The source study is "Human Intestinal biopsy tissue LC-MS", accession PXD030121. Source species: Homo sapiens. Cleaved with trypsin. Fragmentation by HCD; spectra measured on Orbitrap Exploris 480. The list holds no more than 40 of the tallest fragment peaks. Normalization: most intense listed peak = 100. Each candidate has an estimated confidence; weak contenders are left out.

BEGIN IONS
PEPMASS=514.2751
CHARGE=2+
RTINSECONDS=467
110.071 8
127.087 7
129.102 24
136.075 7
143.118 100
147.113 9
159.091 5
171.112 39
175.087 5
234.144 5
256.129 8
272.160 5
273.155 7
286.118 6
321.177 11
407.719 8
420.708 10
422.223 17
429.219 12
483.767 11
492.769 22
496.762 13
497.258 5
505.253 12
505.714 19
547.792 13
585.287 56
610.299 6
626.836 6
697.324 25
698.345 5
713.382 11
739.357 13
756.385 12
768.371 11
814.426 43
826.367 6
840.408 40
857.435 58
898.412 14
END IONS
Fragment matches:
* 147.113 = y(1)
* 234.144 = y(2)
* 321.177 = y(3)
* 422.223 = y(4)
* 585.287 = y(5)
* 756.385 = y(6)
* 857.435 = y(7)
* 429.219 = y(7)²⁺
* 171.112 = b(2)
* 272.160 = b(3)
* 129.102 = y(1)-H2O
* 739.357 = y(6)-NH3
* 840.408 = y(7)-NH3
* 420.708 = y(7)-NH3²⁺
* 143.118 = a(2)
* 273.155 = int TK(+43.01)
* 136.075 = Y immonium
Best candidate: AVTK(+43.01)YTSSK, probable
Modified residues: carbamylation on K4
Monoisotopic mass: 1026.5346 Da
Mass error: +1.0 ppm
Matched intensity: 61%
Backbone bonds with an ion: 7 of 8
Observed mass: 1026.536 Da